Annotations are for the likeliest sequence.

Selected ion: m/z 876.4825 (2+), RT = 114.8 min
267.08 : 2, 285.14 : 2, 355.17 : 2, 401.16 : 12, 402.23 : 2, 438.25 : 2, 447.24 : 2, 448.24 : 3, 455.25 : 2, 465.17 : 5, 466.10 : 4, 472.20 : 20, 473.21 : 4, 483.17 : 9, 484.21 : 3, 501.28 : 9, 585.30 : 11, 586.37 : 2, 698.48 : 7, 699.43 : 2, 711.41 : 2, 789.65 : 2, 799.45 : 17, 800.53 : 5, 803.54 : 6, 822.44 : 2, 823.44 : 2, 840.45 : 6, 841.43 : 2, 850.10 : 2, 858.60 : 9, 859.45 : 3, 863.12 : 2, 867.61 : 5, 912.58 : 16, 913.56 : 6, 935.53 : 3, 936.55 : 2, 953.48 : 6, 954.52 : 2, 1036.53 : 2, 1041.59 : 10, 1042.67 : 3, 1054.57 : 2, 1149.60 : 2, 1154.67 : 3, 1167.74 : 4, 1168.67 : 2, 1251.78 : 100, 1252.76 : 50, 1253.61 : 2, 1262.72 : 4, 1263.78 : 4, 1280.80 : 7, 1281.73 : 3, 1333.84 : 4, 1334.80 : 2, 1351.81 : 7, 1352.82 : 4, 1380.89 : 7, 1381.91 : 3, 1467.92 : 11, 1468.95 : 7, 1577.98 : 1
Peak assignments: 401.16 [y3 +PER]; 472.20 [y4 +A]; 585.30 [y5 +L]; 698.48 [y6 +L]; 799.45 [y7 +T]; 912.58 [y8 +I]; 1041.59 [y9 +E]; 1154.67 [y10 +L]; 1251.78 [y11 +P]; 1380.89 [y12 +E]; 1467.92 [y13 +S]; 501.28 [b4]; 711.41 [b6 +PL]; 840.45 [b7 +E]; 953.48 [b8 +I]; 1054.57 [b9 +T]; 1167.74 [b10 +L]; 1280.80 [b11 +L]; 1351.81 [b12 +A]; 355.17 [b3-17]; 483.17 [b4-18]; 822.44 [b7-18]; 935.53 [b8-18]; 1036.53 [b9-18]; 1149.60 [b10-18]; 1262.72 [b11-18]; 1333.84 [b12-18]; 867.61 [prec-18^2+]; 402.23 [y3 M+1]; 586.37 [y5 M+1]; 699.43 [y6 M+1]; 800.53 [y7 M+1]; 841.43 [b7 M+1]; 913.56 [y8 M+1]; 954.52 [b8 M+1]; 1042.67 [y9 M+1]; 1168.67 [b10 M+1]; 1252.76 [y11 M+1]; 1281.73 [b11 M+1]; 1352.82 [b12 M+1]; 1381.91 [y12 M+1]; 1468.95 [y13 M+1]
Likeliest peptide: [Formyl]-KQSEPLEITLLAPER - 85%; alternatively anything else - 15%
Modified residues: formylation on the N-terminus | Chemical formula: C77H130N20O26 | Calculated mass: 1750.9465 Da | Explained intensity: 86% | Bond coverage: 11 of 14 | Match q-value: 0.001 | Protein match: Tenascin (TNC, P24821) | Position in protein: 1659-1673 | Protein's organism: Homo sapiens | Precursor neutral mass: 1750.950 Da

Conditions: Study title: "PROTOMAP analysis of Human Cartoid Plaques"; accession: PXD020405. This one is from Homo sapiens. Sample conditions: material: carotid atherosclerotic plaque tissue; clinical group: carotid atherosclerosis; method: SDS-PAGE in-gel tryptic digest, label-free LC-MS/MS; fraction: gel band 1. Protease: trypsin. Dissociation method: CID. The fragment scans are low resolution (about ±0.5 m/z).